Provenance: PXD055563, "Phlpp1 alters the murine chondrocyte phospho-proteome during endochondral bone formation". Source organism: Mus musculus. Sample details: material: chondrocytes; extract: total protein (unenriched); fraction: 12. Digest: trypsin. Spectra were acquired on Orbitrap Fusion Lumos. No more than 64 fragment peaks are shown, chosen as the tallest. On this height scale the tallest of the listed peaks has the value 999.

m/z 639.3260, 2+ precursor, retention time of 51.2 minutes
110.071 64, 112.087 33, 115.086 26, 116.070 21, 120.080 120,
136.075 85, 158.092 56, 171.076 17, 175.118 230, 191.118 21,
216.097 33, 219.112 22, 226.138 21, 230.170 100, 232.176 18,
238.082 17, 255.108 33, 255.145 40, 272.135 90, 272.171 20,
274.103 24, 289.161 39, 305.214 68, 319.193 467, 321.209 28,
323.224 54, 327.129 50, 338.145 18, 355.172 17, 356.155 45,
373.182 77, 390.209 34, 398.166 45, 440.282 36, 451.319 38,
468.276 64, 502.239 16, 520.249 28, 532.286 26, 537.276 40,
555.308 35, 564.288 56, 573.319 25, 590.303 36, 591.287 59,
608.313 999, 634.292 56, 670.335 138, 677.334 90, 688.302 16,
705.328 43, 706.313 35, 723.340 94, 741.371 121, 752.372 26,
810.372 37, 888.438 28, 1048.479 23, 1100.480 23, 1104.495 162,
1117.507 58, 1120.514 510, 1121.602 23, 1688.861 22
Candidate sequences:
- [TMTpro]-YSN[Deamidated]AFTNR | confident, 99%
Molecular formula: C50[13C]7H85N13[15N]2O18
Theoretical neutral mass: 1276.6373 Da
Cleavages seen: 7 of 7
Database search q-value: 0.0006
From protein: Dolichyl-diphosphooligosaccharide--protein glycosyltransferase subunit MAGT1 (Magt1, Q9CQY5)
Position in protein: 106-113
Observed mass: 1276.637 Da
Order not fixed by the main ion series: none
Annotated peaks:
112.09: imm(R-NH3)
120.08: imm(F)
136.08: imm(Y)
158.09: y1-NH3
175.12: y1
191.12: internal AF-CO
216.10: internal TN
219.11: internal AF
272.14: y2-NH3
274.10: internal SN[Deamidated]A
289.16: y2
305.21: whole tag
373.18: y3-NH3
390.21: y3
440.28: a1
468.28: b1
520.25: y4-NH3
537.28: y4
555.31: b2
590.30: y5-H2O
591.29: y5-NH3
608.31: y5
670.34: b3
705.33: y6-H2O
706.31: y6-NH3
723.34: y6
741.37: b4
810.37: y7
888.44: b5